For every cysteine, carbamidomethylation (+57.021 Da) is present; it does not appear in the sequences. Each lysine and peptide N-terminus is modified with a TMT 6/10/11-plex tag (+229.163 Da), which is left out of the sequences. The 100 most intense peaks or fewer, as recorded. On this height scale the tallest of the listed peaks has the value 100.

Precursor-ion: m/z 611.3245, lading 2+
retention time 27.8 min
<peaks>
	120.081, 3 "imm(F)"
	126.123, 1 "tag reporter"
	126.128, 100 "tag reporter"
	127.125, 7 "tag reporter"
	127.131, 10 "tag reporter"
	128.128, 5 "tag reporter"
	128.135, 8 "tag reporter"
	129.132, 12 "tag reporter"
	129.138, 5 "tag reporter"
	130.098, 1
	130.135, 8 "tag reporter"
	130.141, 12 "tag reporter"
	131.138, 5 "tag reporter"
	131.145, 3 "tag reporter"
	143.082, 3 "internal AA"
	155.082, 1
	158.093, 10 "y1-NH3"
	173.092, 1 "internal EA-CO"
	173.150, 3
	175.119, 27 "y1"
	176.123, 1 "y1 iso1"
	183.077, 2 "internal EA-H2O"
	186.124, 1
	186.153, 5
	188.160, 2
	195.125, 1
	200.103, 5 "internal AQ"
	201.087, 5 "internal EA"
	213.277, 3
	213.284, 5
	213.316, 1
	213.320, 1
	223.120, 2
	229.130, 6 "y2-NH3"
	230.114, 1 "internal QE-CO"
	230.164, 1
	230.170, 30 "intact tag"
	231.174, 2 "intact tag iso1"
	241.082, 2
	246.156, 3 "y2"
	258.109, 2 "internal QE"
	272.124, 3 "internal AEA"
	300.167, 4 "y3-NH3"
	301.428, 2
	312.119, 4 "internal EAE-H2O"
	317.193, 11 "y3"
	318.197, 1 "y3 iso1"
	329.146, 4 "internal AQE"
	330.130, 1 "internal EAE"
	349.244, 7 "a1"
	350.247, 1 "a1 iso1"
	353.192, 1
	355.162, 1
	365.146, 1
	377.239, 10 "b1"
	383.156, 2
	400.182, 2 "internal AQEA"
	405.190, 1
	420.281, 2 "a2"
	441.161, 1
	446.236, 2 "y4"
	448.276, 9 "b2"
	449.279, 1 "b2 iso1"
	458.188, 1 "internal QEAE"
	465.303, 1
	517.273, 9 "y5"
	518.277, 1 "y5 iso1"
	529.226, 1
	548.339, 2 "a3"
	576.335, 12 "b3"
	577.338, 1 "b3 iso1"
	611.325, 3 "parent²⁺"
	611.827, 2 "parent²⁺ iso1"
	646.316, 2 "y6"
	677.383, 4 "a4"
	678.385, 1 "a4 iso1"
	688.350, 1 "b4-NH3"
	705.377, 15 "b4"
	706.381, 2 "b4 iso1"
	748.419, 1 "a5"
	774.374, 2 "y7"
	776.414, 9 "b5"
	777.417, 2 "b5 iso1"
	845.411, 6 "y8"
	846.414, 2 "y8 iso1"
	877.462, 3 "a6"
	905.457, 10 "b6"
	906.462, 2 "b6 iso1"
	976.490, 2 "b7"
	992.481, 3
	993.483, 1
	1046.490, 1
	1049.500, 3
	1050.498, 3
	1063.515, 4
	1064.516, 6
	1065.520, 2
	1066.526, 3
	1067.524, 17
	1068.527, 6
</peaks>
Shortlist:
#1 FAQEAEAAR (99%)
PTMs: only the fixed ones
Molecular formula: C50[13C]4H85N14[15N]O17
Monoisotopic mass: 1220.6352 Da
Precursor error: -0.6 ppm
Bonds covered: 8 of 8

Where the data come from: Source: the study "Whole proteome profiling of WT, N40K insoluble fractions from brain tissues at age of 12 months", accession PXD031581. Source species: Mus musculus. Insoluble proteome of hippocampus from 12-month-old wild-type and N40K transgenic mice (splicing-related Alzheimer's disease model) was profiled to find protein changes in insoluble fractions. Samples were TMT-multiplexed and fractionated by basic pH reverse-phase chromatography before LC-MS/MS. Protease used: trypsin. Instrument = Q Exactive HF; fragmentation = HCD.